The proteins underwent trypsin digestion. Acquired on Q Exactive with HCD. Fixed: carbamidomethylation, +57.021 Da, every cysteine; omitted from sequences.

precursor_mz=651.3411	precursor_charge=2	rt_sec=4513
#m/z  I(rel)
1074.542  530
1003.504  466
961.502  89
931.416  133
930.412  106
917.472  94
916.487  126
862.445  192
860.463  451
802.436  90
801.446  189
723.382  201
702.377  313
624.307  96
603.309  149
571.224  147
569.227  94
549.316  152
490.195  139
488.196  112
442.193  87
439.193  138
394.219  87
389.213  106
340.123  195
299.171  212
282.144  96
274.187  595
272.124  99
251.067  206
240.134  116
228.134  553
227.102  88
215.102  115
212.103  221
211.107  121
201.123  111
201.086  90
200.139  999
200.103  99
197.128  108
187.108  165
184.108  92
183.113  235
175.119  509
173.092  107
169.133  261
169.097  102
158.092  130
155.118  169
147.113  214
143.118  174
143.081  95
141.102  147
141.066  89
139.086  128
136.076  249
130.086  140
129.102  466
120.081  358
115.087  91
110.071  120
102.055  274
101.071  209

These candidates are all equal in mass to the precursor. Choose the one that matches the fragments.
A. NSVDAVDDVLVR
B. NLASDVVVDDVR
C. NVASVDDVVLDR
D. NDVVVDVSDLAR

Selected: B, NLASDVVVDDVR.

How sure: high
Peak assignments:
ion	m/z
y1	175.119
y2	274.187
y3	389.213
y5	603.309
y6	702.377
y7	801.446
y9	1003.504
y10	1074.542
b2	228.134
b3	299.171
y1-NH3	158.092
b2-NH3	211.107
b3-NH3	282.144
a2	200.139